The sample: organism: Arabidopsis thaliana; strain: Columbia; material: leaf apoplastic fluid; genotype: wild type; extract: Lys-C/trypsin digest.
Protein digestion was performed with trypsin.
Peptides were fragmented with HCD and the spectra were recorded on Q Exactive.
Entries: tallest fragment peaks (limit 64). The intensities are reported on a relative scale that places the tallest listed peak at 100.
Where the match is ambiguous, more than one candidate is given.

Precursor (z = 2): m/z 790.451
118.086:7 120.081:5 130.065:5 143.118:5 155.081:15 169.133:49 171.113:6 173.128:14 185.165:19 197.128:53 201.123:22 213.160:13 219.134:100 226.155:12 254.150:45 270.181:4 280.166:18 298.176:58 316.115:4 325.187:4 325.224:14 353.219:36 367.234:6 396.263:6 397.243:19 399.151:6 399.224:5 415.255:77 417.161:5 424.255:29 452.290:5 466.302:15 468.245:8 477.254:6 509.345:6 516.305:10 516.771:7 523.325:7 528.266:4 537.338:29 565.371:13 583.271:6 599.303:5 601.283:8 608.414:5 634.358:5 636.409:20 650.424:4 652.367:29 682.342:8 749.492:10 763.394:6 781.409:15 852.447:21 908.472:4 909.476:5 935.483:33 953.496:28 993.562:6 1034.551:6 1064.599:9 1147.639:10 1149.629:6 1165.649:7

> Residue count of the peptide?
It contains 16 residues.

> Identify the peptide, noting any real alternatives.
VLPGVVALDEATPVTV (99%)

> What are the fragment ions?
118.086 y1+, 185.165 a2+, 201.123 y2-H2O+, 213.160 b2+, 219.134 y2+, 254.150 int PGV, 270.181 int VVA, 280.166 int TPV-H2O, 298.176 int TPV, 316.115 int DEA, 353.219 int PGVV, 367.234 b4+, 397.243 y4-H2O+, 399.224 int VALD, 415.255 y4+, 417.161 int DEAT, 424.255 int PGVVA, 466.302 b5+, 516.305 y5+, 537.338 int PGVVAL, 565.371 b6+, 608.414 a7+, 636.409 b7+, 749.492 b8+, 993.562 b10+, 1064.599 b11+, 1147.639 b12-H2O+, 1165.649 b12+